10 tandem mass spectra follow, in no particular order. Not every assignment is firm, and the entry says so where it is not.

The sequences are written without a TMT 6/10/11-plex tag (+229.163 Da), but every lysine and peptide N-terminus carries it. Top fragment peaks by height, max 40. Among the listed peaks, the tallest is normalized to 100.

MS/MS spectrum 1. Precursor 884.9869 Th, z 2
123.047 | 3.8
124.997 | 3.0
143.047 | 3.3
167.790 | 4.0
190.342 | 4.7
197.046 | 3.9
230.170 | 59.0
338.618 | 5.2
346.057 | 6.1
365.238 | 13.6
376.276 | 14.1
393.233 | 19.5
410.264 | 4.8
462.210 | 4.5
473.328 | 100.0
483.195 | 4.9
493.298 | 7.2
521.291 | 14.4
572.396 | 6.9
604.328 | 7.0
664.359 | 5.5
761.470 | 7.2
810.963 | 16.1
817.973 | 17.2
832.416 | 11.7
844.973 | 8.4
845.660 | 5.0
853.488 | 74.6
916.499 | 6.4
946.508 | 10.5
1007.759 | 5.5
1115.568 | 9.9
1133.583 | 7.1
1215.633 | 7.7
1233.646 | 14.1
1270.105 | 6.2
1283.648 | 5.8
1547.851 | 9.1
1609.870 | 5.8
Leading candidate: YQM(ox)NNLSTVPK
Est. probability: 0.99
Alternative assignments: none close
Mods: oxidation on M3 | Calculated monoisotopic mass: 1767.9595 Da | Intensity explained: 50%
Assignments:
123.047 | 3.8 ?
124.997 | 3.0 ?
143.047 | 3.3 ?
167.790 | 4.0 ?
190.342 | 4.7 ?
197.046 | 3.9 ?
230.170 | 59.0 cleaved tag
338.618 | 5.2 ?
346.057 | 6.1 ?
365.238 | 13.6 a1
376.276 | 14.1 y1
393.233 | 19.5 b1
410.264 | 4.8 ?
462.210 | 4.5 ?
473.328 | 100.0 y2
483.195 | 4.9 ?
493.298 | 7.2 a2
521.291 | 14.4 b2
572.396 | 6.9 y3
604.328 | 7.0 b3-CH4SO
664.359 | 5.5 ?
761.470 | 7.2 ?
810.963 | 16.1 ?
817.973 | 17.2 ?
832.416 | 11.7 b5-CH4SO
844.973 | 8.4 ?
845.660 | 5.0 ?
853.488 | 74.6 ?
916.499 | 6.4 ?
946.508 | 10.5 ?
1007.759 | 5.5 ?
1115.568 | 9.9 ?
1133.583 | 7.1 b8-CH4SO
1215.633 | 7.7 ?
1233.646 | 14.1 ?
1270.105 | 6.2 ?
1283.648 | 5.8 ?
1547.851 | 9.1 ?
1609.870 | 5.8 ?

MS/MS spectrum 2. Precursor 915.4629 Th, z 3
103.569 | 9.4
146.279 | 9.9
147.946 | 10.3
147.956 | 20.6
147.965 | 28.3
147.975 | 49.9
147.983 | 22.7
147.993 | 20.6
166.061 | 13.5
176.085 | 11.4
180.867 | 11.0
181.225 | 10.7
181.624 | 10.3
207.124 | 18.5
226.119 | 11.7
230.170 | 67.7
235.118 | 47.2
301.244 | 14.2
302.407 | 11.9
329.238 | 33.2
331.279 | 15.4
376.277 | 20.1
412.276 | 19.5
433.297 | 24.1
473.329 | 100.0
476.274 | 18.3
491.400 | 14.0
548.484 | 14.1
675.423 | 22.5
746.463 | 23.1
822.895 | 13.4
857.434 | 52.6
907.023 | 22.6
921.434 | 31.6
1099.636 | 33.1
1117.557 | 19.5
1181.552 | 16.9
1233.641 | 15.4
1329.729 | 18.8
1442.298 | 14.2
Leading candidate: VM(ox)WGSDPYPHTEPQQATTPK
Est. probability: 0.99
Alternative assignments: none close
Mods: oxidation on M2 | Calculated monoisotopic mass: 2743.3681 Da | Intensity explained: 52%
Assignments:
103.569 | 9.4 ?
146.279 | 9.9 ?
147.946 | 10.3 ?
147.956 | 20.6 ?
147.965 | 28.3 ?
147.975 | 49.9 ?
147.983 | 22.7 ?
147.993 | 20.6 ?
166.061 | 13.5 ?
176.085 | 11.4 ?
180.867 | 11.0 ?
181.225 | 10.7 ?
181.624 | 10.3 ?
207.124 | 18.5 ?
226.119 | 11.7 ?
230.170 | 67.7 cleaved tag
235.118 | 47.2 ?
301.244 | 14.2 a1
302.407 | 11.9 ?
329.238 | 33.2 b1
331.279 | 15.4 ?
376.277 | 20.1 y1
412.276 | 19.5 b2-CH4SO
433.297 | 24.1 ?
473.329 | 100.0 y2
476.274 | 18.3 b2
491.400 | 14.0 ?
548.484 | 14.1 ?
675.423 | 22.5 y4
746.463 | 23.1 y5
822.895 | 13.4 ?
857.434 | 52.6 b6-CH4SO
907.023 | 22.6 ?
921.434 | 31.6 b6
1099.636 | 33.1 y8
1117.557 | 19.5 b8-CH4SO
1181.552 | 16.9 b8
1233.641 | 15.4 ?
1329.729 | 18.8 y10
1442.298 | 14.2 ?

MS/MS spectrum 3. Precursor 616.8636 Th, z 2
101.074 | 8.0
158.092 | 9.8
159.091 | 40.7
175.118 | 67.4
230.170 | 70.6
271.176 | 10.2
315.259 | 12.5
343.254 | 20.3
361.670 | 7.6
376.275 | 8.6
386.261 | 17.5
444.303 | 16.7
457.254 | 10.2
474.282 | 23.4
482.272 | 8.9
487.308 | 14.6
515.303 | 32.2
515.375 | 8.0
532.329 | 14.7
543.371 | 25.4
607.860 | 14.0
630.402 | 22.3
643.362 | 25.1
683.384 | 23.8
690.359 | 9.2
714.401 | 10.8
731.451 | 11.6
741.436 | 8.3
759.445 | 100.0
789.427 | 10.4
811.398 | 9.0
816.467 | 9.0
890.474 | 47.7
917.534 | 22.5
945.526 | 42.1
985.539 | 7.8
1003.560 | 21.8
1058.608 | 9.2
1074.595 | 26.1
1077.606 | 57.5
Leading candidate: LTVSEWLR
Est. probability: 0.99
Alternative assignments: none close
Mods: only the fixed ones | Calculated monoisotopic mass: 1231.7128 Da | Intensity explained: 67%
Assignments:
101.074 | 8.0 ?
158.092 | 9.8 y1-NH3
159.091 | 40.7 Imm-W
175.118 | 67.4 y1
230.170 | 70.6 cleaved tag
271.176 | 10.2 y2-NH3
315.259 | 12.5 a1
343.254 | 20.3 b1
361.670 | 7.6 ?
376.275 | 8.6 ?
386.261 | 17.5 ?
444.303 | 16.7 b2
457.254 | 10.2 y3-NH3
474.282 | 23.4 y3
482.272 | 8.9 ?
487.308 | 14.6 ?
515.303 | 32.2 ?
515.375 | 8.0 a3
532.329 | 14.7 ?
543.371 | 25.4 b3
607.860 | 14.0 precursor-H2O++
630.402 | 22.3 b4
643.362 | 25.1 ?
683.384 | 23.8 ?
690.359 | 9.2 y5
714.401 | 10.8 ?
731.451 | 11.6 a5
741.436 | 8.3 b5-H2O
759.445 | 100.0 b5
789.427 | 10.4 y6
811.398 | 9.0 ?
816.467 | 9.0 ?
890.474 | 47.7 y7
917.534 | 22.5 a6
945.526 | 42.1 b6
985.539 | 7.8 ?
1003.560 | 21.8 ?
1058.608 | 9.2 b7
1074.595 | 26.1 ?
1077.606 | 57.5 ?

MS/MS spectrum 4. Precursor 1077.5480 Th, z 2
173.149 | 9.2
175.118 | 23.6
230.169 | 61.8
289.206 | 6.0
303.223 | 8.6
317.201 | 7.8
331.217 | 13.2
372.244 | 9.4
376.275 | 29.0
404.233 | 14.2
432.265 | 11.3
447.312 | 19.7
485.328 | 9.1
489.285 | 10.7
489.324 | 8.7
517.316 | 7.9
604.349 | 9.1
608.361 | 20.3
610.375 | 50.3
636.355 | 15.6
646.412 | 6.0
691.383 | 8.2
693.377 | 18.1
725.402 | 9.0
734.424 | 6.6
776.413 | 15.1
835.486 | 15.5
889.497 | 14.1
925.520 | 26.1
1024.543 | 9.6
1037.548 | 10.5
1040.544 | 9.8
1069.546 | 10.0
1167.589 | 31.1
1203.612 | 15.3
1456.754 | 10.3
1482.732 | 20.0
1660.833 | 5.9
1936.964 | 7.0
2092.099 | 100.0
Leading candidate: SSLSSAQADFSQLAELDR
Est. probability: 0.90
Alternative assignments: none close
Mods: only the fixed ones | Calculated monoisotopic mass: 2153.0803 Da | Intensity explained: 21%
Assignments:
173.149 | 9.2 ?
175.118 | 23.6 y1
230.169 | 61.8 cleaved tag
289.206 | 6.0 a1
303.223 | 8.6 ?
317.201 | 7.8 b1
331.217 | 13.2 ?
372.244 | 9.4 ?
376.275 | 29.0 ?
404.233 | 14.2 b2
432.265 | 11.3 ?
447.312 | 19.7 ?
485.328 | 9.1 ?
489.285 | 10.7 ?
489.324 | 8.7 a3
517.316 | 7.9 b3
604.349 | 9.1 b4
608.361 | 20.3 ?
610.375 | 50.3 ?
636.355 | 15.6 ?
646.412 | 6.0 ?
691.383 | 8.2 b5
693.377 | 18.1 ?
725.402 | 9.0 ?
734.424 | 6.6 ?
776.413 | 15.1 ?
835.486 | 15.5 ?
889.497 | 14.1 ?
925.520 | 26.1 ?
1024.543 | 9.6 ?
1037.548 | 10.5 ?
1040.544 | 9.8 ?
1069.546 | 10.0 ?
1167.589 | 31.1 ?
1203.612 | 15.3 ?
1456.754 | 10.3 ?
1482.732 | 20.0 ?
1660.833 | 5.9 ?
1936.964 | 7.0 ?
2092.099 | 100.0 ?

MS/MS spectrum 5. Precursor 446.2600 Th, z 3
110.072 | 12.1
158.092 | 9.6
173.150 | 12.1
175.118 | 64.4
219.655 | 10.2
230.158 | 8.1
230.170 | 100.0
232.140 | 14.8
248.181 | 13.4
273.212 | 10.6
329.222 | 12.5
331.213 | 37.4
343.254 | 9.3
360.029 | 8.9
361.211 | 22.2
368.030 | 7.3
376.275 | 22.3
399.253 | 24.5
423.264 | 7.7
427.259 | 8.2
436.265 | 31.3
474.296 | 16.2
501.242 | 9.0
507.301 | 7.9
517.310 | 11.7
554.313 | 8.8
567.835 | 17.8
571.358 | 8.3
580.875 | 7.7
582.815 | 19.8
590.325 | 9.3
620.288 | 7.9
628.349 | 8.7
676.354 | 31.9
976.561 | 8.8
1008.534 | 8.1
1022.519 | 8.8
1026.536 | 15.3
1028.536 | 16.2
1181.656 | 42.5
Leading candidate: MLSDKER
Est. probability: 0.95
Alternative assignments: none close
Mods: only the fixed ones | Calculated monoisotopic mass: 1335.7586 Da | Intensity explained: 42%
Assignments:
110.072 | 12.1 ?
158.092 | 9.6 y1-NH3
173.150 | 12.1 ?
175.118 | 64.4 y1
219.655 | 10.2 ?
230.158 | 8.1 ?
230.170 | 100.0 cleaved tag
232.140 | 14.8 ?
248.181 | 13.4 ?
273.212 | 10.6 ?
329.222 | 12.5 ?
331.213 | 37.4 y3++
343.254 | 9.3 ?
360.029 | 8.9 ?
361.211 | 22.2 b1
368.030 | 7.3 ?
376.275 | 22.3 ?
399.253 | 24.5 ?
423.264 | 7.7 ?
427.259 | 8.2 ?
436.265 | 31.3 ?
474.296 | 16.2 b2
501.242 | 9.0 ?
507.301 | 7.9 ?
517.310 | 11.7 b5++
554.313 | 8.8 ?
567.835 | 17.8 ?
571.358 | 8.3 ?
580.875 | 7.7 ?
582.815 | 19.8 ?
590.325 | 9.3 ?
620.288 | 7.9 ?
628.349 | 8.7 ?
676.354 | 31.9 b4
976.561 | 8.8 y6
1008.534 | 8.1 ?
1022.519 | 8.8 ?
1026.536 | 15.3 ?
1028.536 | 16.2 ?
1181.656 | 42.5 ?

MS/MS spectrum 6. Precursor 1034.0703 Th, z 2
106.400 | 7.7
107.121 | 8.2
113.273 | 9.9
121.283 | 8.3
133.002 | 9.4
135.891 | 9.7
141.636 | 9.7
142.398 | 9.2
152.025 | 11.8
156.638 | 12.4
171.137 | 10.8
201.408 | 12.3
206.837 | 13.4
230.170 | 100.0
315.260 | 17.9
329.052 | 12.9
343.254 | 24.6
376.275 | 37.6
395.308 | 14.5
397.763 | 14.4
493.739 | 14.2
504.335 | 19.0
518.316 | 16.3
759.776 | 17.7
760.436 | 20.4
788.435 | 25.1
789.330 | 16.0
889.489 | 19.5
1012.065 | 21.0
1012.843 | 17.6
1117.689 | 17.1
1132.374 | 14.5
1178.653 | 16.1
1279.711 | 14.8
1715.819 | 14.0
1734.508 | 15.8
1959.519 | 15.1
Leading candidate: LTTNETQSASSTLQK
Est. probability: 0.90
Alternative assignments: none close
Mods: only the fixed ones | Calculated monoisotopic mass: 2066.1261 Da | Intensity explained: 45%
Assignments:
106.400 | 7.7 ?
107.121 | 8.2 ?
113.273 | 9.9 ?
121.283 | 8.3 ?
133.002 | 9.4 ?
135.891 | 9.7 ?
141.636 | 9.7 ?
142.398 | 9.2 ?
152.025 | 11.8 ?
156.638 | 12.4 ?
171.137 | 10.8 ?
201.408 | 12.3 ?
206.837 | 13.4 ?
230.170 | 100.0 cleaved tag
315.260 | 17.9 a1
329.052 | 12.9 ?
343.254 | 24.6 b1
376.275 | 37.6 y1
395.308 | 14.5 ?
397.763 | 14.4 ?
493.739 | 14.2 ?
504.335 | 19.0 y2
518.316 | 16.3 ?
759.776 | 17.7 ?
760.436 | 20.4 a5
788.435 | 25.1 b5
789.330 | 16.0 ?
889.489 | 19.5 b6
1012.065 | 21.0 ?
1012.843 | 17.6 ?
1117.689 | 17.1 ?
1132.374 | 14.5 ?
1178.653 | 16.1 y9
1279.711 | 14.8 y10
1715.819 | 14.0 ?
1734.508 | 15.8 ?
1959.519 | 15.1 ?

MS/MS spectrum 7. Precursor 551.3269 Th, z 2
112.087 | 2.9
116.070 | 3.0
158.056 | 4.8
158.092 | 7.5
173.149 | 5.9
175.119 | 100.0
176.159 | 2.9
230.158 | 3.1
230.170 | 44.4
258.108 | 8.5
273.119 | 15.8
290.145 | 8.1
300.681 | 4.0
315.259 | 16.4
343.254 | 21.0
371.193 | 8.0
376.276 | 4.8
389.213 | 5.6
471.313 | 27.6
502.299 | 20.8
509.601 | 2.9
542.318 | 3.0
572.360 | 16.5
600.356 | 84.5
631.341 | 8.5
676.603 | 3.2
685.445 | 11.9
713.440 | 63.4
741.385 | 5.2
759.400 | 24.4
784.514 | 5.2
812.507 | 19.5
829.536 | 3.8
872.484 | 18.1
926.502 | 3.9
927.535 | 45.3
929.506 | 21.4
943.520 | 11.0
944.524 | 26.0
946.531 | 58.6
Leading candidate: LQELVDR
Est. probability: 0.99
Alternative assignments: none close
Mods: only the fixed ones | Calculated monoisotopic mass: 1100.6393 Da | Intensity explained: 76%
Assignments:
112.087 | 2.9 Imm-R-NH3
116.070 | 3.0 ?
158.056 | 4.8 ?
158.092 | 7.5 y1-NH3
173.149 | 5.9 ?
175.119 | 100.0 y1
176.159 | 2.9 ?
230.158 | 3.1 ?
230.170 | 44.4 cleaved tag
258.108 | 8.5 internal QE
273.119 | 15.8 y2-NH3
290.145 | 8.1 y2
300.681 | 4.0 ?
315.259 | 16.4 a1
343.254 | 21.0 b1
371.193 | 8.0 internal QEL
376.276 | 4.8 ?
389.213 | 5.6 y3
471.313 | 27.6 b2
502.299 | 20.8 y4
509.601 | 2.9 ?
542.318 | 3.0 precursor-H2O++
572.360 | 16.5 a3
600.356 | 84.5 b3
631.341 | 8.5 y5
676.603 | 3.2 ?
685.445 | 11.9 a4
713.440 | 63.4 b4
741.385 | 5.2 y6-H2O
759.400 | 24.4 y6
784.514 | 5.2 a5
812.507 | 19.5 b5
829.536 | 3.8 ?
872.484 | 18.1 ?
926.502 | 3.9 ?
927.535 | 45.3 b6
929.506 | 21.4 ?
943.520 | 11.0 ?
944.524 | 26.0 ?
946.531 | 58.6 ?

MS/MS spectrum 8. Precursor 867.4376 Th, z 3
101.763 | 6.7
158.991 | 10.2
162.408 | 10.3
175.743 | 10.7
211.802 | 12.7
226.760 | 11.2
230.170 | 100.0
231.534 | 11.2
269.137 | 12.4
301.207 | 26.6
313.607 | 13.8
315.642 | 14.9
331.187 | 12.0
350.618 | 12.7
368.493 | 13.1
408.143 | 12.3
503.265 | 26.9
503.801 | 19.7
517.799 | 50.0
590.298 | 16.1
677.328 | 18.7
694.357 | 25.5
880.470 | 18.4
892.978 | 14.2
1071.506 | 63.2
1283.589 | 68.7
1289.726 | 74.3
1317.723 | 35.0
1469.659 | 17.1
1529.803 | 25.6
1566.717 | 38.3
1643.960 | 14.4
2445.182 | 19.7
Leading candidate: ASDSSKPWPDATTYSAGSASR
Est. probability: 0.90
Alternative assignments: none close
Mods: only the fixed ones | Calculated monoisotopic mass: 2599.2920 Da | Intensity explained: 67%
Assignments:
101.763 | 6.7 ?
158.991 | 10.2 ?
162.408 | 10.3 ?
175.743 | 10.7 ?
211.802 | 12.7 ?
226.760 | 11.2 ?
230.170 | 100.0 cleaved tag
231.534 | 11.2 ?
269.137 | 12.4 ?
301.207 | 26.6 b1
313.607 | 13.8 ?
315.642 | 14.9 ?
331.187 | 12.0 ?
350.618 | 12.7 ?
368.493 | 13.1 ?
408.143 | 12.3 ?
503.265 | 26.9 b3
503.801 | 19.7 ?
517.799 | 50.0 b6++
590.298 | 16.1 b4
677.328 | 18.7 b5
694.357 | 25.5 ?
880.470 | 18.4 ?
892.978 | 14.2 ?
1071.506 | 63.2 y11
1283.589 | 68.7 y13
1289.726 | 74.3 a8
1317.723 | 35.0 b8
1469.659 | 17.1 y14
1529.803 | 25.6 b10
1566.717 | 38.3 y15
1643.960 | 14.4 ?
2445.182 | 19.7 ?

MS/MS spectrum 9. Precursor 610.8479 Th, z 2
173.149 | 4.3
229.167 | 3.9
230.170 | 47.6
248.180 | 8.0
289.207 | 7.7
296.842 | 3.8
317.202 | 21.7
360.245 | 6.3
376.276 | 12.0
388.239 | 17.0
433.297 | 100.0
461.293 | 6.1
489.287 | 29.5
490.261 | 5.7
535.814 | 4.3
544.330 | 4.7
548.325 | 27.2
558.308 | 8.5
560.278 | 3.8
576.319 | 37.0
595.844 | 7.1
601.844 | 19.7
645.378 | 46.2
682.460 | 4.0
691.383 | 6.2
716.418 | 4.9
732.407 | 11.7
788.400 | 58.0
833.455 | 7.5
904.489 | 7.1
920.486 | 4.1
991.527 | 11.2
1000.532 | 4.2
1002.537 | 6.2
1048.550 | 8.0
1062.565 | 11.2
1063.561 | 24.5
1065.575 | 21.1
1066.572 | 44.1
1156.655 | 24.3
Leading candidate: SATSPDGK
Est. probability: 0.99
Alternative assignments: none close
Mods: only the fixed ones | Calculated monoisotopic mass: 1219.6814 Da | Intensity explained: 68%
Assignments:
173.149 | 4.3 ?
229.167 | 3.9 ?
230.170 | 47.6 cleaved tag
248.180 | 8.0 ?
289.207 | 7.7 a1
296.842 | 3.8 ?
317.202 | 21.7 b1
360.245 | 6.3 a2
376.276 | 12.0 y1
388.239 | 17.0 b2
433.297 | 100.0 y2
461.293 | 6.1 a3
489.287 | 29.5 b3
490.261 | 5.7 ?
535.814 | 4.3 ?
544.330 | 4.7 ?
548.325 | 27.2 y3
558.308 | 8.5 b4-H2O
560.278 | 3.8 ?
576.319 | 37.0 b4
595.844 | 7.1 ?
601.844 | 19.7 precursor-H2O++
645.378 | 46.2 y4
682.460 | 4.0 ?
691.383 | 6.2 ?
716.418 | 4.9 ?
732.407 | 11.7 y5
788.400 | 58.0 b6
833.455 | 7.5 y6
904.489 | 7.1 y7
920.486 | 4.1 ?
991.527 | 11.2 ?
1000.532 | 4.2 ?
1002.537 | 6.2 ?
1048.550 | 8.0 ?
1062.565 | 11.2 ?
1063.561 | 24.5 ?
1065.575 | 21.1 ?
1066.572 | 44.1 ?
1156.655 | 24.3 ?

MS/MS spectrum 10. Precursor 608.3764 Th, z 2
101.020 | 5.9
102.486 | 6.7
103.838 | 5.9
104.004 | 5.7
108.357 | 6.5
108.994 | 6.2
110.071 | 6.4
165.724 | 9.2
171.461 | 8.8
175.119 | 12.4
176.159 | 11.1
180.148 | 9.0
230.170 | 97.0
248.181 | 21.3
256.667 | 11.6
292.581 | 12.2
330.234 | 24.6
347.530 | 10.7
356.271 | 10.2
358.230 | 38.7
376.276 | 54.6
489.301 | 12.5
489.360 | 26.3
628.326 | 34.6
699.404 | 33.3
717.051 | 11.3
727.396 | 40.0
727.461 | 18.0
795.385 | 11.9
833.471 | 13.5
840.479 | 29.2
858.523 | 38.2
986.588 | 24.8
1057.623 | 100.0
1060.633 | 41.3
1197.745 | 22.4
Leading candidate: QGPSQLK
Est. probability: 0.60
Alternative assignments: none of these (prob. 0.40)
Assignments:
101.020 | 5.9 ?
102.486 | 6.7 ?
103.838 | 5.9 ?
104.004 | 5.7 ?
108.357 | 6.5 ?
108.994 | 6.2 ?
110.071 | 6.4 ?
165.724 | 9.2 ?
171.461 | 8.8 ?
175.119 | 12.4 ?
176.159 | 11.1 ?
180.148 | 9.0 ?
230.170 | 97.0 cleaved tag
248.181 | 21.3 ?
256.667 | 11.6 ?
292.581 | 12.2 ?
330.234 | 24.6 a1
347.530 | 10.7 ?
356.271 | 10.2 ?
358.230 | 38.7 b1
376.276 | 54.6 y1
489.301 | 12.5 ?
489.360 | 26.3 y2
628.326 | 34.6 ?
699.404 | 33.3 a5
717.051 | 11.3 ?
727.396 | 40.0 b5
727.461 | 18.0 ?
795.385 | 11.9 ?
833.471 | 13.5 ?
840.479 | 29.2 b6
858.523 | 38.2 y6
986.588 | 24.8 ?
1057.623 | 100.0 ?
1060.633 | 41.3 ?
1197.745 | 22.4 ?

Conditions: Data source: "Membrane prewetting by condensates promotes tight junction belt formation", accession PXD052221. The sample under study is from Canis lupus familiaris. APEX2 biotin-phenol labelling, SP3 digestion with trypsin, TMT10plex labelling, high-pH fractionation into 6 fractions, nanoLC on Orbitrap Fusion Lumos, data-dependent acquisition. Peptides were generated by digestion with trypsin. The experiment used Orbitrap Fusion Lumos as its mass spectrometer.